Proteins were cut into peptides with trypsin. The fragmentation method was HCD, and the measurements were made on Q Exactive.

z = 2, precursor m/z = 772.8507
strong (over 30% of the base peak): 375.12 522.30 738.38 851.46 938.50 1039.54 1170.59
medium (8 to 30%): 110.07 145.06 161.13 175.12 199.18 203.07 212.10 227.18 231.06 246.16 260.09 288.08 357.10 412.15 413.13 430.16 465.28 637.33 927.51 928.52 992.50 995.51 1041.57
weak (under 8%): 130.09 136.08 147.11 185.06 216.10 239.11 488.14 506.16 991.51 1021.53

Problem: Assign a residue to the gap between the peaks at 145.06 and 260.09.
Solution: The observed gap, 115.03, agrees with the residue mass of aspartate (D), 115.03.

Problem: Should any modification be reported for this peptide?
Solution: Modifications to report: none.

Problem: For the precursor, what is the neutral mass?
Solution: 1543.687 Da, calculated as (m/z − 1.00728) × 2.

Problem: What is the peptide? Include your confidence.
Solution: SGDDMTSLTDYIAR, 0.99

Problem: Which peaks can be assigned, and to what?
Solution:
* 938.50 = y8
* 1039.54 = y9
* 738.38 = y6
* 522.30 = y4
* 375.12 = b4
* 851.46 = y7
* 1170.59 = y10
* 203.07 = int DD-CO
* 637.33 = y5
* 145.06 = b2
* 246.16 = y2
* 175.12 = y1
* 288.08 = int GDD
* 231.06 = int DD
* 357.10 = b4-H2O
* 260.09 = b3
* 136.08 = imm. Y
* 488.14 = b5-H2O
* 506.16 = b5
* 1021.53 = y9-H2O

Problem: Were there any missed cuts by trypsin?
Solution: The peptide contains none.

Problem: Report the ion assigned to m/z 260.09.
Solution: Assignment for m/z 260.09: b3, i.e. the first 3 residues (SGD), charge 1+.

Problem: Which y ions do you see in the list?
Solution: y1, y2, y4, y5, y6, y7, y8, y9 and y10.